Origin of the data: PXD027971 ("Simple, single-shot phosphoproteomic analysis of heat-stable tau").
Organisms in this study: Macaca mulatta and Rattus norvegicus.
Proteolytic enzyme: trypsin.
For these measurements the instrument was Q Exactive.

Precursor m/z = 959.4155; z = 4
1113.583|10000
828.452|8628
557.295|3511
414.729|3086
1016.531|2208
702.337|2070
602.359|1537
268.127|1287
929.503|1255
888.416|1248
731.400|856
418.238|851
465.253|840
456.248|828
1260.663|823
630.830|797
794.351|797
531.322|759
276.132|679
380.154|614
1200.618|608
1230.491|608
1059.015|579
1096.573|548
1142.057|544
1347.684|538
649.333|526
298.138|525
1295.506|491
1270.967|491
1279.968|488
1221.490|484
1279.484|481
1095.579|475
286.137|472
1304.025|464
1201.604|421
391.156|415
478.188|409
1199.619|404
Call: GFADSLEQTNHEKDSESS(ph)NDDTSFPSTPEAIKDR, speculative; else GFADSLEQTNHEKDS(ph)ESSNDDTSFPSTPEAIKDR, speculative; else GFADSLEQTNHEKDSES(ph)SNDDTSFPSTPEAIKDR, speculative; else GFADSLEQT(ph)NHEKDSESSNDDTSFPSTPEAIKDR, speculative
The doubt is over which residue is modified.
Neutral mass: 3833.633 Da
Interpreted peaks (first sequence): {"268.127": "int PST-H2O", "276.132": "b3", "286.137": "int PST", "298.138": "int PEA", "391.156": "b4", "414.729": "y7^2+", "418.238": "y3", "456.248": "y8-H2O^2+", "465.253": "y8^2+", "478.188": "b5", "531.322": "y4", "557.295": "y10^2+", "602.359": "y5", "630.830": "y11^2+", "731.400": "y6", "828.452": "y7", "929.503": "y8", "1016.531": "y9", "1095.579": "y10-H2O", "1113.583": "y10", "1347.684": "y12"}